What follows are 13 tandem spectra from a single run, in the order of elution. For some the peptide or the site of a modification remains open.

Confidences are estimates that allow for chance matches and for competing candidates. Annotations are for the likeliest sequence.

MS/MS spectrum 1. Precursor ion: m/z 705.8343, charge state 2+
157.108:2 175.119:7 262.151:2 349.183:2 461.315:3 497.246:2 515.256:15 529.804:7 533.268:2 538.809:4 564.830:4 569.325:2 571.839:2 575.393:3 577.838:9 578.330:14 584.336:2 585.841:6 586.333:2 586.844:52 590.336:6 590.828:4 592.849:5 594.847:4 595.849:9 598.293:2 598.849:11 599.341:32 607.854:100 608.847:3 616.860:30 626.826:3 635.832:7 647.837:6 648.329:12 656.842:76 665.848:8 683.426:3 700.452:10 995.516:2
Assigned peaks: 175.119 [y1+ +R]; 262.151 [y2+ +S]; 349.183 [y3+ +S]; 461.315 [b1+ +[TMTpro]-R]; 157.108 [y1-H2O+]; 515.256 [y5-H3PO4+]; 700.452 [b3-H3PO4+]; 656.842 [prec-H3PO4++]
Proposed peptides:
1. [TMTpro]-RRT[Phospho]PS[Phospho]SSR [90%]
2. [TMTpro]-RRT[Phospho]PSS[Phospho]SR [5%]
Too few site-determining ions to place the modification firmly.
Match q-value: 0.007

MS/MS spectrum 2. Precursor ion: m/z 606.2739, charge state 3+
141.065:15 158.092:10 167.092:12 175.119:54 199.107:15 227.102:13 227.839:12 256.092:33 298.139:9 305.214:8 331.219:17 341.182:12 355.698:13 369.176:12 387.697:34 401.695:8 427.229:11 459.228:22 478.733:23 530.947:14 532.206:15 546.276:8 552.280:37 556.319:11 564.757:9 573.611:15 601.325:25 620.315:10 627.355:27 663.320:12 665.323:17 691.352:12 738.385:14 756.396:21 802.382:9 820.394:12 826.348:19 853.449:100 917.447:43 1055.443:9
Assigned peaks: 175.119 [y1+ +R]; 620.315 [y5+]; 691.352 [y6+ +A]; 820.394 [y7+ +E]; 917.447 [y8+ +P]; 459.228 [y8++]; 158.092 [y1-NH3+]; 556.319 [y5-CH4SO+]; 627.355 [y6-CH4SO+]; 756.396 [y7-CH4SO+]; 853.449 [y8-CH4SO+]; 427.229 [y8-CH4SO++]; 665.323 [b4-H3PO4+]; 802.382 [b5-H3PO4+]; 401.695 [b5-H3PO4++]; 573.611 [prec-H3PO4+++]; 298.139 [internal PEA]; 369.176 [internal PEAA]; 305.214 [whole tag]
Proposed peptides:
1. [TMTpro]-S[Phospho]M[Oxidation]SGHPEAAQM[Oxidation]VR [50%]
2. [TMTpro]-SM[Oxidation]S[Phospho]GHPEAAQM[Oxidation]VR [50%]
Too few site-determining ions to place the modification firmly.

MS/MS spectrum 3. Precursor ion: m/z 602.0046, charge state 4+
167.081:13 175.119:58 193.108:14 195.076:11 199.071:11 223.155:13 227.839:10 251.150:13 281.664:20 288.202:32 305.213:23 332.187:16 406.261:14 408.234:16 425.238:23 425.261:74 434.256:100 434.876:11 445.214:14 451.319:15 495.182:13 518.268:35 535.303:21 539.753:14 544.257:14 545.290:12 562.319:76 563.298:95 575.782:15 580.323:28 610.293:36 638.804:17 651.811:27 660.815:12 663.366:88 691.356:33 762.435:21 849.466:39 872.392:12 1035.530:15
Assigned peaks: 175.119 [y1+ +R]; 288.202 [y2+ +I]; 425.261 [y3+ +H]; 562.319 [y4+ +H]; 281.664 [y4++]; 663.366 [y5+ +T]; 332.187 [y5++]; 762.435 [y6+ +V]; 849.466 [y7+ +S]; 425.238 [y7++]; 1035.530 [y9+ +GE]; 518.268 [y9++]; 575.782 [y10++ +D]; 434.256 [b1+ +[TMTpro]-E]; 563.298 [b2+ +E]; 691.356 [b3+ +Q]; 408.234 [y3-NH3+]; 610.293 [y11-H3PO4++]; 660.815 [y12-H3PO4++]; 545.290 [b2-H2O+]; 406.261 [a1+]; 535.303 [a2+]; 223.155 [internal HI-CO]; 251.150 [internal HI]; 305.213 [whole tag]
Proposed peptides:
1. [TMTpro]-EEQT[Phospho]DTS[Phospho]DGESVTHHIR [85%]
2. [TMTpro]-EEQT[Phospho]DT[Phospho]SDGESVTHHIR [10%]
Too few site-determining ions to place the modification firmly.

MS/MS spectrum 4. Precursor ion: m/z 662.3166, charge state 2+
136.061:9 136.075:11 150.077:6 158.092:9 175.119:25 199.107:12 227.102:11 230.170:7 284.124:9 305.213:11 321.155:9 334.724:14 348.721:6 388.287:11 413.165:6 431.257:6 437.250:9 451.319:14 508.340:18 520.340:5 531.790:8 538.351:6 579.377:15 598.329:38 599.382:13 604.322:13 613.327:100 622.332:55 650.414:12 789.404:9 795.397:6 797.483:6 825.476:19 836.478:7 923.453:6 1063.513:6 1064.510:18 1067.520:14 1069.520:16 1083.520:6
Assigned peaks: 175.119 [y1+ +R]; 437.250 [y3+ +VY]; 795.397 [y7+]; 158.092 [y1-NH3+]; 321.155 [y2-NH3+]; 431.257 [b2-H3PO4+]; 789.404 [b6-H3PO4+]; 613.327 [prec-H3PO4++]; 136.075 [immonium Y]; 305.213 [whole tag]
Proposed peptides:
1. [TMTpro]-GS[Phospho]TAGEVYR [90%]
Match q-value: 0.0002

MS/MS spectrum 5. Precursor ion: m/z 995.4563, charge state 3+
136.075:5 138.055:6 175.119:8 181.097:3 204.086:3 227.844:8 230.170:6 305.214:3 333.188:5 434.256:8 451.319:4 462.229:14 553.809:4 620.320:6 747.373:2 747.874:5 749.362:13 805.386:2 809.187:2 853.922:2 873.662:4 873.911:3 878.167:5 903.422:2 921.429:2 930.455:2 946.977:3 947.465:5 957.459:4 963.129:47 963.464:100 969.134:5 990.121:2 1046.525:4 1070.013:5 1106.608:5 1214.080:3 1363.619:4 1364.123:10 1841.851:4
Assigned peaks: 175.119 [y1+ +R]; 333.188 [y3+ +SA]; 462.229 [y4+ +E]; 1106.608 [y7+ +PK[TMTpro]D]; 553.809 [y7++]; 747.373 [y10++ +EEE]; 434.256 [b1+ +[TMTpro]-E]; 620.320 [b3+ +GE]; 749.362 [b4+ +E]; 947.465 [b6+ +PT]; 1046.525 [b7+ +V]; 136.075 [immonium Y]; 305.214 [whole tag]
Proposed peptides:
1. [TMTpro]-EGEEPTVYS[Phospho]DEEEPK[TMTpro]DESAR [70%]
2. [TMTpro]-EGEEPTVY[Phospho]SDEEEPK[TMTpro]DESAR [25%]
Too few site-determining ions to place the modification firmly.

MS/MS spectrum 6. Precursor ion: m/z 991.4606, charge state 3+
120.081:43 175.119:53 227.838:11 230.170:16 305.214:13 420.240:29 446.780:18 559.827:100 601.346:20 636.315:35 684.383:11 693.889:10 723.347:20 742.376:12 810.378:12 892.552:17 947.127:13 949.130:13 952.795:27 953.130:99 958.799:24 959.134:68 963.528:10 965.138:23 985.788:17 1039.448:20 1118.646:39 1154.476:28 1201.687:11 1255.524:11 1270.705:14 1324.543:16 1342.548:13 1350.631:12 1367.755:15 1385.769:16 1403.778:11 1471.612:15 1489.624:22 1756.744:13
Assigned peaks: 175.119 [y1+ +R]; 892.552 [y5+]; 446.780 [y5++]; 1118.646 [y7+ +PE]; 559.827 [y7++]; 742.376 [y10++ +PST[Phospho]]; 420.240 [b1+ +[TMTpro]-D]; 636.315 [b3+ +SE]; 723.347 [b4+ +S]; 810.378 [b5+ +S]; 1039.448 [b7+ +ND]; 1154.476 [b8+ +D]; 1255.524 [b9+ +T]; 1342.548 [b10+ +S]; 1489.624 [b11+ +F]; 1201.687 [y8-H3PO4+]; 601.346 [y8-H3PO4++]; 1385.769 [y10-H3PO4+]; 1324.543 [b10-H2O+]; 1471.612 [b11-H2O+]; 1756.744 [b14-H3PO4+]; 1350.631 [b20-H3PO4++]; 958.799 [prec-H3PO4+++]; 985.788 [prec-NH3+++]; 120.081 [immonium F]; 305.214 [whole tag]; 959.134 [prec-H3PO4+++ isotope]
Proposed peptides:
1. [TMTpro]-DSESSNDDTSFPST[Phospho]PEGIK[TMTpro]DR [99%]

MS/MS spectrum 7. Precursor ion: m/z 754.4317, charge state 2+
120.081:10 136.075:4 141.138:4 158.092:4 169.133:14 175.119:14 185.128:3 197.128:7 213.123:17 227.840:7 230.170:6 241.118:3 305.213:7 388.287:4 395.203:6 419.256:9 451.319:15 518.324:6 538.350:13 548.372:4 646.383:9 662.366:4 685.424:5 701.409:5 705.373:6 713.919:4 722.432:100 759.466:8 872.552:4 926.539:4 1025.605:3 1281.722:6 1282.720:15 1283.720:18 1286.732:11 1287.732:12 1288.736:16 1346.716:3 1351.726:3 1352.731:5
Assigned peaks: 175.119 [y1+ +R]; 419.256 [b1+ +[TMTpro]-N]; 518.324 [b2+ +V]; 646.383 [b3+ +Q]; 759.466 [b4+ +I]; 872.552 [b5+ +L]; 158.092 [y1-NH3+]; 926.539 [y8-CH4SO+]; 1025.605 [y9-CH4SO+]; 722.432 [prec-CH4SO++]; 305.213 [whole tag]
Proposed peptides:
1. [TMTpro]-NVQILNM[Oxidation]VTR [90%]
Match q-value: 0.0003

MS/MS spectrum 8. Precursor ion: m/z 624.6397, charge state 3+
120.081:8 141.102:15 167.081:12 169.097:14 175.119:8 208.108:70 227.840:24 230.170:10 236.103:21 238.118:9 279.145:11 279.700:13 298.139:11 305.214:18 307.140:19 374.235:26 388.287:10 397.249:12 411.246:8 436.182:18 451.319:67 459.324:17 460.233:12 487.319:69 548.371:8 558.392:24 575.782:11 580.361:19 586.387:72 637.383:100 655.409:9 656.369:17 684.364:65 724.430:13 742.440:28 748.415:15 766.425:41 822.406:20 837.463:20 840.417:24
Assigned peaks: 451.319 [y1+ +K[TMTpro]]; 580.361 [y2+ +E]; 637.383 [y3+ +G]; 766.425 [y4+ +E]; 837.463 [y5+ +A]; 684.364 [b3+ +[TMTpro]-S[Phospho]LV]; 748.415 [y4-H2O+]; 487.319 [b2-H3PO4+]; 586.387 [b3-H3PO4+]; 840.417 [b5-H3PO4+]; 656.369 [a3+]; 141.102 [internal PA-CO]; 169.097 [internal PA]; 298.139 [internal PAE]; 305.214 [whole tag]
Proposed peptides:
1. [TMTpro]-S[Phospho]LVSS[Phospho]PAEGEK[TMTpro] [85%]
2. [TMTpro]-S[Phospho]LVS[Phospho]SPAEGEK[TMTpro] [15%]
Too few site-determining ions to place the modification firmly.

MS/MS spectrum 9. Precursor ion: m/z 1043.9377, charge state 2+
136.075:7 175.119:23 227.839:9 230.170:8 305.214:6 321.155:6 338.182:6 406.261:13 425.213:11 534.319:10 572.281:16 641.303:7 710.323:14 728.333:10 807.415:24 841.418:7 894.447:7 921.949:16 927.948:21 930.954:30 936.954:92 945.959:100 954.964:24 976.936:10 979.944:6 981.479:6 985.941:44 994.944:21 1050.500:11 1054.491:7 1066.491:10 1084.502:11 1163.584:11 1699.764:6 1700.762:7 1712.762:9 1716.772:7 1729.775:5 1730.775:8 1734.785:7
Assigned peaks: 175.119 [y1+ +R]; 338.182 [y2+ +Y]; 425.213 [y3+ +S]; 572.281 [y4+ +F]; 406.261 [b1+ +[TMTpro]-T]; 534.319 [b2+ +Q]; 807.415 [b5+ +TGD]; 894.447 [b6+ +S]; 981.479 [b7+ +S]; 321.155 [y2-NH3+]; 641.303 [y5-H3PO4+]; 728.333 [y6-H3PO4+]; 841.418 [y7-H3PO4+]; 1050.500 [b8-H3PO4+]; 1163.584 [b9-H3PO4+]; 994.944 [prec-H3PO4++]; 136.075 [immonium Y]; 305.214 [whole tag]
Proposed peptides:
1. [TMTpro]-TQTGDSSS[Phospho]ISS[Phospho]FSYR [70%]
2. [TMTpro]-TQTGDSSS[Phospho]IS[Phospho]SFSYR [25%]
Too few site-determining ions to place the modification firmly.

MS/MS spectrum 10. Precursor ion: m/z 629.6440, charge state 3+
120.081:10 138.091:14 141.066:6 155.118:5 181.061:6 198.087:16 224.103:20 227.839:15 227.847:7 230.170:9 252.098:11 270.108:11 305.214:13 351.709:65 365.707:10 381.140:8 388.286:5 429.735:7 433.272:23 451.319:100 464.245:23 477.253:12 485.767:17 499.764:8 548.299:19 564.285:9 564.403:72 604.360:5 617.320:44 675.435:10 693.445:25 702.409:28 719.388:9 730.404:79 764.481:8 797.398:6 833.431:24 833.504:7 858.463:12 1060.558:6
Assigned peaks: 451.319 [y1+ +K[TMTpro]]; 564.403 [y2+ +L]; 693.445 [y3+ +E]; 764.481 [y4+ +A]; 433.272 [b1+ +[TMTpro]-Q]; 548.299 [b2+ +D]; 675.435 [y3-H2O+]; 833.504 [y5-H3PO4+]; 617.320 [b3-H3PO4+]; 730.404 [b4-H3PO4+]; 858.463 [b5-H3PO4+]; 305.214 [whole tag]
Proposed peptides:
1. [TMTpro]-QDS[Phospho]IQS[Phospho]AELK[TMTpro] [99%]
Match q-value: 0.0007

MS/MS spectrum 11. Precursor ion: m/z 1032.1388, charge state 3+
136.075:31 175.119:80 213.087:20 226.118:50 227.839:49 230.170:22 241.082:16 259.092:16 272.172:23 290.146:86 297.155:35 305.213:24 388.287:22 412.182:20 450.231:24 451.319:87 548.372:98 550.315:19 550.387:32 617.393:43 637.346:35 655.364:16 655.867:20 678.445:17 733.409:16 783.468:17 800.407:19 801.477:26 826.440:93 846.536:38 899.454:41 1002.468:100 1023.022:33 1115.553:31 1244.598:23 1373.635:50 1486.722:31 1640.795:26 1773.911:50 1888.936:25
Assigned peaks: 451.319 [y1+ +K[TMTpro]]; 548.372 [y2+ +P]; 899.454 [y5+ +PSS[Phospho]]; 450.231 [y5++]; 550.315 [b3+ +[TMTpro]-SAS]; 637.346 [b4+ +S]; 800.407 [b5+ +Y]; 1002.468 [b7+ +SD]; 1115.553 [b8+ +I]; 1244.598 [b9+ +E]; 1373.635 [b10+ +E]; 1486.722 [b11+ +I]; 617.393 [y3-H3PO4+]; 801.477 [y5-H3PO4+]; 1640.795 [b13-H2O+]; 213.087 [internal PD]; 241.082 [internal EE-H2O]; 259.092 [internal EE]; 136.075 [immonium Y]; 305.213 [whole tag]
Proposed peptides:
1. [TMTpro]-SASSYSDIEEIATPDS[Phospho]SAPSS[Phospho]PK[TMTpro] [35%]
2. [TMTpro]-SASSYSDIEEIAT[Phospho]PDSSAPSS[Phospho]PK[TMTpro] [35%]
3. [TMTpro]-SASSYSDIEEIATPDSS[Phospho]APSS[Phospho]PK[TMTpro] [25%]
Too few site-determining ions to place the modification firmly.

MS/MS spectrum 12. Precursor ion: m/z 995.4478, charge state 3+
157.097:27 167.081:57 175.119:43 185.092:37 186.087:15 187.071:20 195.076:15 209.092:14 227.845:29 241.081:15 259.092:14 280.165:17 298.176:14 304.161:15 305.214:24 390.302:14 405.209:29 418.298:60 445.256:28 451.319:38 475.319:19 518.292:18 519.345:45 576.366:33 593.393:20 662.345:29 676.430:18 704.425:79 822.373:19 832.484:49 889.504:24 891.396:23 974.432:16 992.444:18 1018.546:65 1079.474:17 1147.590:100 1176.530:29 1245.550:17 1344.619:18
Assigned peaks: 175.119 [y1+ +R]; 304.161 [y2+ +E]; 405.209 [y3+ +T]; 518.292 [y4+ +L]; 662.345 [y6+ +GS]; 822.373 [y7+ +C[Carbamidomethyl]]; 418.298 [b1+ +[TMTpro]-L]; 519.345 [b2+ +T]; 576.366 [b3+ +G]; 704.425 [b4+ +Q]; 832.484 [b5+ +Q]; 889.504 [b6+ +G]; 1018.546 [b7+ +E]; 1147.590 [b8+ +E]; 891.396 [y8-H3PO4+]; 992.444 [y9-H3PO4+]; 1079.474 [y10-H3PO4+]; 1176.530 [y11-H3PO4+]; 390.302 [a1+]; 676.430 [a4+]; 157.097 [internal PS-CO]; 167.081 [internal PS-H2O]; 185.092 [internal PS]; 186.087 [internal GQ]; 187.071 [internal GE]; 241.081 [internal EE-H2O]; 259.092 [internal EE]; 280.165 [internal PSL-H2O]; 298.176 [internal PSL]; 305.214 [whole tag]
Proposed peptides:
1. [TMTpro]-LTGQQGEEPSLVS[Phospho]PSTS[Phospho]C[Carbamidomethyl]GSLTER [75%]
2. [TMTpro]-LTGQQGEEPS[Phospho]LVSPSTS[Phospho]C[Carbamidomethyl]GSLTER [15%]
Too few site-determining ions to place the modification firmly.

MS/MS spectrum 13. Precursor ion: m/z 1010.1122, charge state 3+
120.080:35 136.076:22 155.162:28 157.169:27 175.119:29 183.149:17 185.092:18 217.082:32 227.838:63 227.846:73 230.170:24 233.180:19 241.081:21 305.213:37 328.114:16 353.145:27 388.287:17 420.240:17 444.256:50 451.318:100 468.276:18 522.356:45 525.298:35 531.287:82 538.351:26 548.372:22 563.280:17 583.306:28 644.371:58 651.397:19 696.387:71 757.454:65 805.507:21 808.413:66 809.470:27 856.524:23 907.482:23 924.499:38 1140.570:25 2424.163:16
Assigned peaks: 175.119 [y1+ +R]; 444.256 [y4+ +PTA]; 531.287 [y5+ +S]; 644.371 [y6+ +L]; 757.454 [y7+ +I]; 856.524 [y8+ +V]; 420.240 [b1+ +[TMTpro]-D]; 583.306 [b2+ +Y]; 696.387 [b3+ +I]; 809.470 [b4+ +L]; 924.499 [b5+ +D]; 1140.570 [b7+ +SE]; 136.076 [immonium Y]; 305.213 [whole tag]
Proposed peptides:
1. [TMTpro]-DYILDSEGDS[Phospho]DDSC[Carbamidomethyl]DTVILSPTAR [40%]
2. [TMTpro]-DYILDSEGDSDDS[Phospho]C[Carbamidomethyl]DTVILSPTAR [35%]
3. [TMTpro]-DYILDSEGDSDDSC[Carbamidomethyl]DT[Phospho]VILSPTAR [20%]
Too few site-determining ions to place the modification firmly.

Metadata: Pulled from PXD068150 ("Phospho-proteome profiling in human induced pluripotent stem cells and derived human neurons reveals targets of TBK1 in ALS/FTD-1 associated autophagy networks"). Species of origin: Homo sapiens. Cleaved with trypsin. The technique used to fragment the peptides was HCD.